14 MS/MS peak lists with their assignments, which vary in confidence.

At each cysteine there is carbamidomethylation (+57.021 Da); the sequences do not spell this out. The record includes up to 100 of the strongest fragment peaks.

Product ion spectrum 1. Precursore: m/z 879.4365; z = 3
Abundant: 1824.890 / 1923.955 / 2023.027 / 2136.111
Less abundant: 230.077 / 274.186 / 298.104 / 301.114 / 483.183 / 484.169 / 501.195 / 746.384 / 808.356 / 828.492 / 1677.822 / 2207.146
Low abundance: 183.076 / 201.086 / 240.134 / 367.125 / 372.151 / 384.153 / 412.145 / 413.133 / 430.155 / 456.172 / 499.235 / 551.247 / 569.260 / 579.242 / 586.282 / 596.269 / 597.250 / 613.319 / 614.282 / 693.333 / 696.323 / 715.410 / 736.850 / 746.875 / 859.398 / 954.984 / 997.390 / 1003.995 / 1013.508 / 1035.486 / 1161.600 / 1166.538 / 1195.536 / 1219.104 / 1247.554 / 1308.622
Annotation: 183.076 (b2-H2O); 201.086 (b2); 230.077 (int DN); 274.186 (y2); 298.104 (b3-H2O); 301.114 (int ADN); 372.151 (int ADNA); 412.145 (b4-H2O); 413.133 (b4-NH3); 430.155 (b4); 483.183 (b5-H2O); 484.169 (b5-NH3); 501.195 (b5); 586.282 (a6); 596.269 (b6-H2O); 597.250 (b6-NH3); 614.282 (b6); 696.323 (b7-NH3); 715.410 (y6); 746.384 (y13++); 828.492 (y7); 1677.822 (y15); 1824.890 (y16); 1923.955 (y17); 2023.027 (y18); 2136.111 (y19); 2207.146 (y20)
Rank 1: EADNAIVVFGEGGDRYDIPKSEVR - 90%
Calculated mass: 2635.2878 Da

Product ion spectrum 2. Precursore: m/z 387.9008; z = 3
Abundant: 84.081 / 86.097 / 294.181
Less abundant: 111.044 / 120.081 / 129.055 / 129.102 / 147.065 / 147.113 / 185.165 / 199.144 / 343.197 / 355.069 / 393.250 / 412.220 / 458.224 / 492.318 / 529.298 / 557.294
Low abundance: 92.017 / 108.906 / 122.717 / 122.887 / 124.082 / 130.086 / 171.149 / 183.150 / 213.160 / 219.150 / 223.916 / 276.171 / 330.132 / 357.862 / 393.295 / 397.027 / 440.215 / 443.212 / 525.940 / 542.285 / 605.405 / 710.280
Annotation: 84.081 (Imm-K-NH3); 86.097 (Imm-L/I); 120.081 (Imm-F); 129.102 (y1-H2O); 130.086 (y1-NH3); 147.113 (y1); 171.149 (int VV-CO); 185.165 (int VL-CO); 199.144 (int VV); 213.160 (int VL); 276.171 (y2-H2O); 294.181 (y2); 330.132 (int VDD); 343.197 (b3); 393.250 (y3); 440.215 (b4-H2O); 443.212 (int DDVL); 458.224 (b4); 492.318 (y4); 529.298 (a5); 557.294 (b5); 605.405 (y5)
Rank 1: KVDDVLVVFK - 99%
Calculated mass: 1160.6805 Da

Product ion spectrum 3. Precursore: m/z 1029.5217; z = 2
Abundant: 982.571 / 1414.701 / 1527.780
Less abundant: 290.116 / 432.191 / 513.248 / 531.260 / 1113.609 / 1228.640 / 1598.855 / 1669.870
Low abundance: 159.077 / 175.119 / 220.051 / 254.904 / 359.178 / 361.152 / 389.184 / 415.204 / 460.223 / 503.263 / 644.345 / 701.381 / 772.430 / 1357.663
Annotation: 159.077 (b2); 175.119 (y1); 290.116 (b3); 359.178 (int GMVA); 389.184 (b4); 460.223 (b5); 503.263 (a6); 513.248 (b6-H2O); 531.260 (b6); 644.345 (b7); 772.430 (y7); 982.571 (y9); 1113.609 (y10); 1228.640 (y11); 1357.663 (b14); 1414.701 (y13); 1527.780 (y14); 1669.870 (y16)
Rank 1: TGMVAAIGEDMPLANIEAVR - 99%
Calculated mass: 2057.0285 Da

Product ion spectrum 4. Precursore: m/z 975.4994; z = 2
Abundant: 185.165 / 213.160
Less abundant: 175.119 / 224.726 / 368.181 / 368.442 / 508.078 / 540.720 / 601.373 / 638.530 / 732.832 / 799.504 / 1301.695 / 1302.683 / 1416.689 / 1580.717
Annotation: 175.119 (y1); 185.165 (a2); 213.160 (b2); 601.373 (y5); 799.504 (y7); 1301.695 (y12); 1416.689 (y13)
Rank 1: VIASYDNDSADVVAQKVR - 90%
Calculated mass: 1948.9854 Da

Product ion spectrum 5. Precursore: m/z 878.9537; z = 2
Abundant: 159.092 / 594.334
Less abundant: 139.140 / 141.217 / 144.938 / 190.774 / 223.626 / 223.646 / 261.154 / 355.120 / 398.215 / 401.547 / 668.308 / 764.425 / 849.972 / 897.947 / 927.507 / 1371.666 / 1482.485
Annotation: 159.092 (Imm-W); 261.154 (y2); 398.215 (y3); 594.334 (y5); 927.507 (y8)
Rank 1: VTWSQEVYAVPVHNK - 90%
Calculated mass: 1755.8944 Da

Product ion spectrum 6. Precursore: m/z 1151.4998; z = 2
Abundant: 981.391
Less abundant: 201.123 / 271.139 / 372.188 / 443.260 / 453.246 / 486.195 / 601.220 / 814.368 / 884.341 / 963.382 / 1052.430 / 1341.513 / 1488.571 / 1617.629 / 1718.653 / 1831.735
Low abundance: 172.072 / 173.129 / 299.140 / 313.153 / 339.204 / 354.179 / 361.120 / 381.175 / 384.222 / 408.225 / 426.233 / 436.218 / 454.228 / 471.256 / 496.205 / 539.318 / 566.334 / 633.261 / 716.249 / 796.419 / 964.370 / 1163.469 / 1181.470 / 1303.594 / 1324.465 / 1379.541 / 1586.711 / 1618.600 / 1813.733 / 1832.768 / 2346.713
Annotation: 172.072 (int NG); 173.129 (a2); 201.123 (b2); 271.139 (int NGV); 354.179 (b4-H2O); 361.120 (int CEA); 372.188 (b4); 381.175 (int PPAD); 384.222 (int LNGV); 443.260 (a5); 453.246 (b5-H2O); 454.228 (b5-NH3); 471.256 (b5); 486.195 (y4); 496.205 (int PPADD); 566.334 (b6-H2O); 601.220 (y5); 633.261 (int PPADDH); 716.249 (y6); 796.419 (b8-H2O); 884.341 (y8); 963.382 (y9-H2O); 964.370 (y9-NH3); 981.391 (y9); 1052.430 (y10); 1163.469 (y11-H2O); 1181.470 (y11); 1303.594 (b12-H2O); 1324.465 (y12-NH3); 1341.513 (y12); 1488.571 (y13); 1617.629 (y14); 1718.653 (y15); 1813.733 (y16-H2O); 1831.735 (y16)
Rank 1: SLNGVLTEFCEAPPADDHNSE - 99%
Calculated mass: 2300.9856 Da

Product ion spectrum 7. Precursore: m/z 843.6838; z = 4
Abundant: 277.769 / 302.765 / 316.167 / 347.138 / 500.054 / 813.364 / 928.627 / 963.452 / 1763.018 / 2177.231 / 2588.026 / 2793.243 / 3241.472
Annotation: 316.167 (b3); 963.452 (y8)
Rank 1: MLAVDPFADENNLILHFLINKNDILDM(ox)AR - 60%; or something else - 40%

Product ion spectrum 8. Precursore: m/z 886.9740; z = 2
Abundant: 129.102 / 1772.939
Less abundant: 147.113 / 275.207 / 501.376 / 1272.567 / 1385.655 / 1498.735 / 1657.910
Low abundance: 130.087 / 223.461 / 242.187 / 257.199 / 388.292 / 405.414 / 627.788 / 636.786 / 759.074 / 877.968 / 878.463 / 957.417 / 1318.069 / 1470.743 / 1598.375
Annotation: 129.102 (y1-H2O); 130.087 (y1-NH3); 147.113 (y1); 242.187 (int LK); 257.199 (y2-H2O); 275.207 (y2); 388.292 (y3); 501.376 (y4); 627.788 (b12-H2O++); 636.786 (b12++); 877.968 (precursor-H2O++); 878.463 (precursor-NH3++); 1272.567 (b12); 1385.655 (b13); 1470.743 (a14); 1498.735 (b14); 1657.910 (y15); 1772.939 (precursor)
Rank 1: DGIGDRVEDVTDLLKK - 90%
Calculated mass: 1771.9316 Da

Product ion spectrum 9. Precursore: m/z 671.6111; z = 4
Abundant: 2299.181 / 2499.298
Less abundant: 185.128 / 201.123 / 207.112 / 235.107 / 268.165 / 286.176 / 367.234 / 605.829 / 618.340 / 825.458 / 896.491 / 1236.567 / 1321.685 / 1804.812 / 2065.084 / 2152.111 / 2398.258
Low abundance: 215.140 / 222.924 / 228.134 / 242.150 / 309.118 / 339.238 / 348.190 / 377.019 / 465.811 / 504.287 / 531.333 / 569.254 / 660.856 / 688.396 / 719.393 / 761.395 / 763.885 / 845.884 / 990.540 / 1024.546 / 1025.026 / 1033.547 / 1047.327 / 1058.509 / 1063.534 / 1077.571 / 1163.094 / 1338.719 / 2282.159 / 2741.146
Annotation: 185.128 (b2); 201.123 (int TV); 207.112 (int FS-CO); 215.140 (int IT); 228.134 (int QV); 235.107 (int FS); 268.165 (b3-H2O); 286.176 (b3); 348.190 (int TVF); 367.234 (b4-H2O); 504.287 (y8++); 531.333 (y4); 618.340 (y10++); 660.856 (b12++); 990.540 (y8-NH3); 2065.084 (y17); 2152.111 (y18); 2282.159 (y19-NH3); 2299.181 (y19); 2398.258 (y20); 2499.298 (y21)
Rank 1: AITVFSPDGRLYQVEYAIETVRR - 90%
Calculated mass: 2682.4129 Da

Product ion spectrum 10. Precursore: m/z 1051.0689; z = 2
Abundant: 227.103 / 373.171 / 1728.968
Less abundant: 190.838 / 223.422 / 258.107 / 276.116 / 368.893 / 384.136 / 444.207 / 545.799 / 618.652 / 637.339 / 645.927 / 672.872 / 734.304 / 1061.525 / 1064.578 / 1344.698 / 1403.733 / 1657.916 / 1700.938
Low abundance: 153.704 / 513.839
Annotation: 227.103 (int PE); 258.107 (y3-H2O); 276.116 (y3); 373.171 (y4); 444.207 (y5); 637.339 (b13++); 672.872 (b14++); 1061.525 (b11); 1344.698 (b14); 1657.916 (b17); 1728.968 (b18)
Rank 1: IAGLFSSGRGDLVAISIAPEGA - 90%
Calculated mass: 2100.1215 Da

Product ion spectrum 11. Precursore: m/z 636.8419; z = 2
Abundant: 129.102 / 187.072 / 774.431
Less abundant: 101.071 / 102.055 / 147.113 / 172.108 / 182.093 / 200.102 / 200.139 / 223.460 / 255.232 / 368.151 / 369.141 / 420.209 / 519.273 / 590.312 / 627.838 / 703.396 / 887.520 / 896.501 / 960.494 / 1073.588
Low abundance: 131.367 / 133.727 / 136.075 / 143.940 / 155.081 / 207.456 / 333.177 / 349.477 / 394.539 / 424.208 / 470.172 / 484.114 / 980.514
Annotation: 101.071 (a1); 102.055 (Imm-E); 129.102 (y1-H2O); 147.113 (y1); 172.108 (a2); 182.093 (b2-H2O); 187.072 (int GE); 200.102 (b2); 333.177 (y3); 368.151 (b4-H2O); 369.141 (b4-NH3); 420.209 (y4); 519.273 (y5); 590.312 (y6); 627.838 (precursor-H2O++); 703.396 (y7); 774.431 (y8); 887.520 (y9); 980.514 (b11-NH3); 1073.588 (y11)
Rank 1: QAGEIALAVSGEK - 99%
Calculated mass: 1271.6721 Da

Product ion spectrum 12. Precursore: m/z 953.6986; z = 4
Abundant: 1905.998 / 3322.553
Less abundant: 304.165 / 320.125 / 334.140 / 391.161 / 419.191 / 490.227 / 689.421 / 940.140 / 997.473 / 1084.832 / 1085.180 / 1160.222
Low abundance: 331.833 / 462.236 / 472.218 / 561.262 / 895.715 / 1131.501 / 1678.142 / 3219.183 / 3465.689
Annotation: 304.165 (int FGV); 320.125 (int DFG); 334.140 (b3); 391.161 (b4); 419.191 (int DFGV); 462.236 (a5); 472.218 (b5-H2O); 490.227 (b5); 561.262 (b6); 689.421 (y7); 1160.222 (y32+++); 3322.553 (y30)
Rank 1: ADFGVAFDGDGDRSIFCDDRGSIYWGDKTGSLLAK - 60%; or something else - 40%

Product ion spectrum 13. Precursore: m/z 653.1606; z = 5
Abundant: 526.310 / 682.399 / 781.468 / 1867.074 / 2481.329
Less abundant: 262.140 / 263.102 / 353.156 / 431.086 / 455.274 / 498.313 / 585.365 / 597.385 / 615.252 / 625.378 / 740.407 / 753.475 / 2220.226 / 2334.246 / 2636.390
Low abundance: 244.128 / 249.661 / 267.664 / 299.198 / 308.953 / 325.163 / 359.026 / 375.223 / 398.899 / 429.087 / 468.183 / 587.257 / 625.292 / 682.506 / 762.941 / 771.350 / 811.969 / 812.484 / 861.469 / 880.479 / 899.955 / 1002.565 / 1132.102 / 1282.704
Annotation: 244.128 (y2-H2O); 262.140 (y2); 263.102 (int FD); 353.156 (int GGTH); 375.223 (y3); 455.274 (b4); 498.313 (a5); 526.310 (b5); 585.365 (y5); 597.385 (a6); 625.378 (b6); 682.399 (b7); 740.407 (y21+++); 753.475 (a8); 781.468 (b8); 811.969 (y15++); 1002.565 (y18++); 1867.074 (y17); 2334.246 (y22); 2481.329 (y23)
Rank 1: ARINAVGVFDGGTHPFVGPVTTRVEVPLIDK - 90%
Calculated mass: 3260.7670 Da

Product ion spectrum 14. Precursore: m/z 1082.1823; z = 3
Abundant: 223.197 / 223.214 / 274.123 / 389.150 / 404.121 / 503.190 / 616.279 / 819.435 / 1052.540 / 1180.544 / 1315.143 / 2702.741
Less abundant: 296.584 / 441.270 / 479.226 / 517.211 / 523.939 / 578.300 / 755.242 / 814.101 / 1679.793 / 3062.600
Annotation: 274.123 (b2); 389.150 (b3); 479.226 (y5); 517.211 (b4); 578.300 (y6); 616.279 (b5); 819.435 (y9); 1180.544 (y12); 1315.143 (y25++)
Rank 1: ICDQVFALDDDIRYAGVIDDMGALVAGGM(ox)K - 90%
Calculated mass: 3243.5250 Da

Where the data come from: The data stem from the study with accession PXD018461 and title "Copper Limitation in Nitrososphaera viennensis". Sample species: Nitrososphaera viennensis EN76. Digested with trypsin. The mass spectrometer was Q Exactive Plus. These are deconvoluted peaks, so an ion of higher charge, the precursor included, can appear at its 1+ m/z.